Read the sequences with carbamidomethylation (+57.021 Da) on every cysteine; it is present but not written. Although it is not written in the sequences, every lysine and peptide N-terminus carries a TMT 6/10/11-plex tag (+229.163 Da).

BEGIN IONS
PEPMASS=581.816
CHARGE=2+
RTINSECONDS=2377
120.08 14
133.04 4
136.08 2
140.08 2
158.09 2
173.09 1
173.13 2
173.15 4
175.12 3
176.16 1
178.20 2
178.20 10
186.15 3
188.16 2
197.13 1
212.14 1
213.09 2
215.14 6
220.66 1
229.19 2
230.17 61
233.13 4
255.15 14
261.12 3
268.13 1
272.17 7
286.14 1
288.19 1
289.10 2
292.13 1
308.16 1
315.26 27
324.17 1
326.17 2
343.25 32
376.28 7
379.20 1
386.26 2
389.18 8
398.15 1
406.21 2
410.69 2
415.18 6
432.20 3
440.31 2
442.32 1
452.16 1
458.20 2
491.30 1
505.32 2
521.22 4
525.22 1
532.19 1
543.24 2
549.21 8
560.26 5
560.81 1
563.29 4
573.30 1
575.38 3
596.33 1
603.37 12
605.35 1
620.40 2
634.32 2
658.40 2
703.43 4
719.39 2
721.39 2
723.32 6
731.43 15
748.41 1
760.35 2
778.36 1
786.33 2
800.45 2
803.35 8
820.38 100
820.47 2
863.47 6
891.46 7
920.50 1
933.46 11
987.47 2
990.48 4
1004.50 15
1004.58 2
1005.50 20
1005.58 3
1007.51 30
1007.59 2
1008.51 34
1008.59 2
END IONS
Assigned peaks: 175.12 y1 | 272.17 y2 | 432.20 y3 | 560.26 y4 | 723.32 y5 | 820.38 y6 | 410.69 y6++ | 343.25 b1 | 440.31 b2 | 603.37 b3 | 731.43 b4 | 891.46 b5 | 158.09 y1-NH3 | 255.15 y2-NH3 | 415.18 y3-NH3 | 543.24 y4-NH3 | 803.35 y6-NH3 | 315.26 a1 | 575.38 a3 | 703.43 a4 | 863.47 a5 | 573.30 precursor-NH3++ | 233.13 internal-PY-CO | 261.12 internal-PY | 289.10 internal-QC | 292.13 internal-YQ | 389.18 internal-PYQ | 452.16 internal-YQC | 549.21 internal-PYQC | 133.04 immonium C(cam) | 136.08 immonium Y | 230.17 intact tag
Potential peptides:
1. LPYQCPR - confident
Mods: only the fixed ones; Elemental formula: C49[13C]4H84N13[15N]O13S; Monoisotopic mass: 1161.6168 Da; Explained intensity: 60%; Backbone bonds with an ion: 6 of 6; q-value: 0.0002; From protein: Complement factor I (Cfi, Q61129); Position in protein: 66-72; Measured neutral mass: 1161.617 Da

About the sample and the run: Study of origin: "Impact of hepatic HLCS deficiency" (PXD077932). organism=Mus musculus. The sample: run type: fraction series; material: liver; genotype: Hlcs floxed; time: 24 h fasted; tmt mix: eGFP-injected control and iCre-injected Hlcs liver knockout; fraction: 4. Peptides were generated by digestion with trypsin. Precursors were fragmented using HCD; instrument: Orbitrap Fusion Lumos.